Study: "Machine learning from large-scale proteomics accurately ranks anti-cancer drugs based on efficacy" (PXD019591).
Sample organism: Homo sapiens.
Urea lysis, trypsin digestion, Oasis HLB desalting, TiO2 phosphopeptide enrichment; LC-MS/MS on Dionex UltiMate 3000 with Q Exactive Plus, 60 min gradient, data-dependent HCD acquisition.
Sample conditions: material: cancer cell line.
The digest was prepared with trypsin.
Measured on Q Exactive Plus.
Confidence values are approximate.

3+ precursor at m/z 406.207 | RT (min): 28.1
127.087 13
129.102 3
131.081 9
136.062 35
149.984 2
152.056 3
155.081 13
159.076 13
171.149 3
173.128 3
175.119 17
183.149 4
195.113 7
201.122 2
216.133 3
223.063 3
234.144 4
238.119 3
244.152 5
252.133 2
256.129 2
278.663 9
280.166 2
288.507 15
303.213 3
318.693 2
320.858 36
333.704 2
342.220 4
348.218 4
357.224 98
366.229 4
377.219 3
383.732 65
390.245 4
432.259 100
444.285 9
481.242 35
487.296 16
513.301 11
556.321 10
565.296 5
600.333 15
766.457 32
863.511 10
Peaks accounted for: 127.087 internal GP-CO, 131.081 a2, 155.081 internal GP, 159.076 b2, 175.119 y1, 195.113 internal PP, 216.133 internal SK, 238.119 b3-H2O, 244.152 y4++, 252.133 internal GPP, 256.129 b3, 278.663 y5-H3PO4++, 303.213 y2, 383.732 y7-H3PO4++, 390.245 y3, 432.259 y8-H3PO4++, 481.242 y8++, 487.296 y4, 556.321 y5-H3PO4, 766.457 y7-H3PO4, 863.511 y8-H3PO4
Matches:
* TGPPPIS[Phospho]PSKR (99%)
Mods: phosphorylation on S7
Formula: C50H86N15O18P
Matched intensity: 58%
Backbone bonds with an ion: 6 of 10
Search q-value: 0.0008
Source protein: Transcription cofactor vestigial-like protein 4 (VGLL4, Q14135)
Protein positions: 46-56
Protein's organism: Homo sapiens
Residues the ladder does not order: T1-G2, P4-S7